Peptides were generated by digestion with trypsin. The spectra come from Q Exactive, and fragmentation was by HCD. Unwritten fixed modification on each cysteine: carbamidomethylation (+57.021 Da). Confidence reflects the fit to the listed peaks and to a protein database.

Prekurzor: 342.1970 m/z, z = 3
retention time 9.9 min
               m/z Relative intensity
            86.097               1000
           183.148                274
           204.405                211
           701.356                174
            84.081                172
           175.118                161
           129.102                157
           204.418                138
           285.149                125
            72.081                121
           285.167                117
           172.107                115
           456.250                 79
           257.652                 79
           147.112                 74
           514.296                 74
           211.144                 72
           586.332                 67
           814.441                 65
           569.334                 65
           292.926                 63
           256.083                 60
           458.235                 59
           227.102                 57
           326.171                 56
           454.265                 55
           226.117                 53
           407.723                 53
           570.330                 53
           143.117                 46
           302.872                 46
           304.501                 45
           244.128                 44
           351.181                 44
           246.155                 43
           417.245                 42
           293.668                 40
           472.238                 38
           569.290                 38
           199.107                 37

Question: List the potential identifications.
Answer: LPLDKDPAR
Est. probability: 99%

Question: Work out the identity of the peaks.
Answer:
  175.118 y1
  246.155 y2
  172.107 y3++
  458.235 y4
  586.332 y5
  293.668 y5++
  701.356 y6
  351.181 y6++
  814.441 y7
  407.723 y7++
  456.250 y8++
  304.501 y8+++
  211.144 b2
  183.148 a2
  244.128 DK internal
  326.171 PLD internal
  454.265 PLDK internal
  472.238 LDKD internal
  569.290 PLDKD internal
  84.081 Imm-K-NH3
  86.097 Imm-L/I